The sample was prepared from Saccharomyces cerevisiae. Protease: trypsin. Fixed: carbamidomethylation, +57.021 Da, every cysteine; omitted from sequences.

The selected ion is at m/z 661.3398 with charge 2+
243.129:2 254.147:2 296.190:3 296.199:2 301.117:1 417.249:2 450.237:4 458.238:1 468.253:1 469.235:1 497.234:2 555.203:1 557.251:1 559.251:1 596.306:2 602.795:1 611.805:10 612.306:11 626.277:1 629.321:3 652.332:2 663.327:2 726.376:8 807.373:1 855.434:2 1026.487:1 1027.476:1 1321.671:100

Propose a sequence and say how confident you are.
{"VPVGDQPPDIER": "almost certain, 99%"}

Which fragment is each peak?
296.199 [b3], 301.117 [int(GDQ)], 417.249 [y3], 450.237 [b5-18], 468.253 [b5], 497.234 [int(PVGDQ)], 596.306 [b6], 602.795 [y11-18^2], 611.805 [y11^2], 612.306 [y5-17], 629.321 [y5], 652.332 [precursor-18^2], 726.376 [y6], 1026.487 [y9], 1321.671 [precursor]

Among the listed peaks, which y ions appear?
y3, y5, y6, y9 and y11.

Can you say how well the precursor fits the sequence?
From the calculated m/z, 661.3410, an error of -1.8 ppm follows.